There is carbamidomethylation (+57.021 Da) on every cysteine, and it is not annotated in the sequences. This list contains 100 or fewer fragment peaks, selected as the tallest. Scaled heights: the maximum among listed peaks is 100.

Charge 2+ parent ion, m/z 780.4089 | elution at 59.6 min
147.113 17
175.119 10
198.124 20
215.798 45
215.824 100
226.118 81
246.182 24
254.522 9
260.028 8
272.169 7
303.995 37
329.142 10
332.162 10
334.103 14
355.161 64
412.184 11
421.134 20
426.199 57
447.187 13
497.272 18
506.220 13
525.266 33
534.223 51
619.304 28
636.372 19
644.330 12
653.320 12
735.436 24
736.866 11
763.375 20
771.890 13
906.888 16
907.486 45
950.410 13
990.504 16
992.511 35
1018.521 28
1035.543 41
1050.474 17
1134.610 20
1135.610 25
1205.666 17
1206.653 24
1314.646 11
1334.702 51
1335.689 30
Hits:
1. PQEAVQGDVGSFVVK [very high, 99%]
Modified residues: none
Elemental formula: C69H110N18O23
Theoretical neutral mass: 1558.7991 Da
Share of listed intensity explained: 53%
Cleavages seen: 9 of 14
Protein match: 2-hydroxyacyl-CoA lyase 2 (ILVBL, A6QQT9)
Position in protein: 390-404
Measured neutral mass: 1558.803 Da
Order not fixed by the main ion series: P1-Q2, G7-D8, G10-V13
Marked peaks: 147.113 y_1, 198.124 a_2, 226.118 b_2, 246.182 y_2, 355.161 b_3, 426.199 b_4, 497.272 a_5, 525.266 b_5, 636.372 y_6, 653.320 b_6, 735.436 y_7, 771.890 prec-NH3^2, 907.486 y_9, 1018.521 y_10-NH3, 1035.543 y_10, 1050.474 b_11-H2O, 1134.610 y_11, 1135.610 y_11+i, 1205.666 y_12, 1314.646 b_13, 1334.702 y_13

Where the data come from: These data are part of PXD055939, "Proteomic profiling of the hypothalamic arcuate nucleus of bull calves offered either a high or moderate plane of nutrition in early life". Species sampled: Bos taurus. Conditions of this sample: material: hypothalamic arcuate nucleus. Proteins were cut into peptides with trypsin. Run on Q Exactive HF, fragmented with HCD.